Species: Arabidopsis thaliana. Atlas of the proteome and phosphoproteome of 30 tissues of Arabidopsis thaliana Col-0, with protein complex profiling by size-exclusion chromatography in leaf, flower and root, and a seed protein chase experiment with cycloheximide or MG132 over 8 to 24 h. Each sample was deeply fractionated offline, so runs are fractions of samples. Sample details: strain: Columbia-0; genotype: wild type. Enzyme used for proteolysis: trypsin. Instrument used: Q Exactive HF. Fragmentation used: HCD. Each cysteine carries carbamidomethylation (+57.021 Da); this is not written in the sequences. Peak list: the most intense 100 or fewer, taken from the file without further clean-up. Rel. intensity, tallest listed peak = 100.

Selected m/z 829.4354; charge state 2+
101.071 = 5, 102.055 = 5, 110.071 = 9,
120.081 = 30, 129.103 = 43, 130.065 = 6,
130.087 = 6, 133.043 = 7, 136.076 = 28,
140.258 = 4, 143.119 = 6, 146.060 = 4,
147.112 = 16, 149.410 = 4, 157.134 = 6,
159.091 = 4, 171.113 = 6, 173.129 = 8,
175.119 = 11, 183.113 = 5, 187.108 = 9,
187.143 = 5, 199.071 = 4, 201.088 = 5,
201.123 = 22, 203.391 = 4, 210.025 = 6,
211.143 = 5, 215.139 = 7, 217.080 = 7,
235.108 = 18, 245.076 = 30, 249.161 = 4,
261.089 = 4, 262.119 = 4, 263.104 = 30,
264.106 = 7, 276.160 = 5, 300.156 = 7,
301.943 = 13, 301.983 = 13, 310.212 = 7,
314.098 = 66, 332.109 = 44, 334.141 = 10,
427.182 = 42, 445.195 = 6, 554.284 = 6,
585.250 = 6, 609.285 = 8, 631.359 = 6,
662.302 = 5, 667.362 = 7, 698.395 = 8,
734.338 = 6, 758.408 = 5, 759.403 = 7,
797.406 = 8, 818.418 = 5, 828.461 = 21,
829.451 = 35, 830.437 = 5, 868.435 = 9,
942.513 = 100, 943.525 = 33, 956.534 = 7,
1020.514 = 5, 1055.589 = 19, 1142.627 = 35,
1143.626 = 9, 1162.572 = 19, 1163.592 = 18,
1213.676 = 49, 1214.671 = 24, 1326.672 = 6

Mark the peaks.
147.112 = y1 +K | 276.160 = y2 +E | 631.359 = y5 +ELI | 942.513 = y8 +PVD | 1055.589 = y9 +L | 1142.627 = y10 +S | 1213.676 = y11 +A | 245.076 = b2 +DE | 332.109 = b3 +S | 445.195 = b4 +I | 129.103 = y1-H2O | 130.087 = y1-NH3 | 698.395 = y13-H2O^2 | 314.098 = b3-H2O | 427.182 = b4-H2O | 585.250 = b6-H2O | 217.080 = a2 | 173.129 = int(SI-CO) | 183.113 = int(SI-H2O) | 201.123 = int(SI) | 211.143 = int(LP) | 310.212 = int(LPV) | 554.284 = int(PVDEL) | 667.362 = int(PVDELI) | 102.055 = immonium E | 943.525 = y8 13C | 1143.626 = y10 13C | 1214.671 = y11 13C

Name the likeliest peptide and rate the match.
DESIASLPVDELIEK, highly likely